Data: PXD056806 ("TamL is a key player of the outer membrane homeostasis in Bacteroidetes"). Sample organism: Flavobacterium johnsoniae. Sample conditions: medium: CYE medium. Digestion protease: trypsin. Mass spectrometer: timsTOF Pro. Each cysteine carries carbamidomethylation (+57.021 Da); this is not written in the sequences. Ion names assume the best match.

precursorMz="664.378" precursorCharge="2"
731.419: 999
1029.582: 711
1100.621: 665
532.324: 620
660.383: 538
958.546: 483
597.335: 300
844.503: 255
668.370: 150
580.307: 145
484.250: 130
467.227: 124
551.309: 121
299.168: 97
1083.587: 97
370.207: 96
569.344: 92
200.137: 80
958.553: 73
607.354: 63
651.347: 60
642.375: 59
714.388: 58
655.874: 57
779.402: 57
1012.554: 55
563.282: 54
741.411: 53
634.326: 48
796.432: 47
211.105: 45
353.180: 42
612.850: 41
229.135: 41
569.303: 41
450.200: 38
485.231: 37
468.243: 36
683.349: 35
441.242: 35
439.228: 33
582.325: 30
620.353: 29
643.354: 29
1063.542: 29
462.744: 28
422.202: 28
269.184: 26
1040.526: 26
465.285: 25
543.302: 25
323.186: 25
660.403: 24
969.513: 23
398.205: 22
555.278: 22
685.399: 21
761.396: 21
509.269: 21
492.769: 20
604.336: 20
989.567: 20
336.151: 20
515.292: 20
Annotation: 532.324 y4, 660.383 y5, 731.419 y6, 844.503 y7, 958.546 y8, 1029.582 y9, 515.292 y9^2, 1100.621 y10, 607.354 y11^2, 299.168 b3, 370.207 b4, 484.250 b5, 597.335 b6, 668.370 b7, 796.432 b8, 643.354 y5-NH3, 714.388 y6-NH3, 1012.554 y9-NH3, 1083.587 y10-NH3, 211.105 b2-NH3, 353.180 b4-NH3, 467.227 b5-NH3, 580.307 b6-NH3, 651.347 b7-NH3, 779.402 b8-NH3, 200.137 a2, 569.344 a6
Peptide: NIAANLAQPIFR 99%
Chemical formula: C60H98N18O16 | Share of listed intensity explained: 82% | Source protein: Efflux transporter, outer membrane factor (OMF) lipoprotein, NodT family (SAMN05444388_104360, A0A1M5MYZ2) | Protein positions: 343-354 | Neutral mass: 1326.741 Da